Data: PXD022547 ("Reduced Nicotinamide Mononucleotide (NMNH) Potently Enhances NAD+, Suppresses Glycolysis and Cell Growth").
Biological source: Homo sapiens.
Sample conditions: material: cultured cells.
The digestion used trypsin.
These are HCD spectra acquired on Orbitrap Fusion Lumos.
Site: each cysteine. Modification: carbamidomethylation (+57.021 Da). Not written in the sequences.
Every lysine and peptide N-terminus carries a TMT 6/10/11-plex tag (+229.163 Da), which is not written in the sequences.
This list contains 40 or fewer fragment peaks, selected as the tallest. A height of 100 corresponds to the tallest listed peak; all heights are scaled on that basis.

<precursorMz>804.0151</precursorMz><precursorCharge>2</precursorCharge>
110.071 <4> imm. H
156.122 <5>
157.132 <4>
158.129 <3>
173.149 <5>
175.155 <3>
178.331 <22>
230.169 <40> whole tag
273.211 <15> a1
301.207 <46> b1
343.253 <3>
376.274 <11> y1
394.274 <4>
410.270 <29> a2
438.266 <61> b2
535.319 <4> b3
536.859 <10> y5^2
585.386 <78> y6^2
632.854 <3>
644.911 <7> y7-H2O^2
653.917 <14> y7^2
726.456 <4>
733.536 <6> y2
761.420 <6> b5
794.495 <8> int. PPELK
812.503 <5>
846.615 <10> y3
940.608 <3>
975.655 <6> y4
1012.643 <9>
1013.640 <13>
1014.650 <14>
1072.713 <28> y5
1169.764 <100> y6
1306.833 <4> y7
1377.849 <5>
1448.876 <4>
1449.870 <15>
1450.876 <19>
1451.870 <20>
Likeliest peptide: AHPPELKK
Match probability: 99%
Mods: only the fixed ones
Chemical formula: C66[13C]12H130N15[15N]3O17
Monoisotopic mass: 1606.0175 Da
Share of listed intensity explained: 75%
Bond coverage: 7 of 7
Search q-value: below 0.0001
Neutral mass: 1606.016 Da
Residues whose order the peaks leave open: none